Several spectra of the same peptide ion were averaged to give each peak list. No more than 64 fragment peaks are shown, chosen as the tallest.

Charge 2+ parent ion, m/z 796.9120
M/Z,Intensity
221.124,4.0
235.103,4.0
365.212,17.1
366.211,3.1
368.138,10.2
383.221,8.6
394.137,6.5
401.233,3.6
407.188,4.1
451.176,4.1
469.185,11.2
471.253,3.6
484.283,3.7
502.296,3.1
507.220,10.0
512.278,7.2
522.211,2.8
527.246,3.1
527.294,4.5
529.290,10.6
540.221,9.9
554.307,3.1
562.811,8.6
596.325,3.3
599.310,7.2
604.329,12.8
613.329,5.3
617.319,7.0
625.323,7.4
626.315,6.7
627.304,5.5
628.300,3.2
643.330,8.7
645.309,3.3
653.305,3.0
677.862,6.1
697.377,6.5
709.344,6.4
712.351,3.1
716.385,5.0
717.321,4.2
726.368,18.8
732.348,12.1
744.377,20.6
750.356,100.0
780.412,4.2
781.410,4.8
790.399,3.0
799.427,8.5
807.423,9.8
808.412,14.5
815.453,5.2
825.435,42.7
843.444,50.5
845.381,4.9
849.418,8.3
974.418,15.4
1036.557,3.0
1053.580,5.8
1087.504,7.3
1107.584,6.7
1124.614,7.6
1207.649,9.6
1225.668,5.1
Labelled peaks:
ion	m/z
y7	750.356
b8	843.444
b8-H2O	825.435
b7	744.377
b7-H2O	726.368
y7-H2O	732.348
y4	469.185
b5	529.290
y3	368.138
y5	540.221
b12-H2O	1207.649
b6	643.330
b4-H2O	383.221
y8	849.418
b11	1124.614
b6-H2O	625.323
int. PLATFS	617.319
b11-NH3	1107.584
b10	1053.580
a8	815.453
b12	1225.668
a7	716.385
y4-H2O	451.176
int. ATFS	407.188
int. FS	235.103
b4	401.233
b10-NH3	1036.557
y6	653.305
y5-H2O	522.211
Shortlist:
1) VTSLQNTVPLATFSD - near certain, 99%
PTMs: none
Chemical formula: C70H113N17O25
Calculated mass: 1591.8094 Da
From protein: Polyamine oxidase 1 (MPAO1, O64411)
Location: 205-219

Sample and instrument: This sample is of Zea mays origin. The experiment used CID for fragmentation.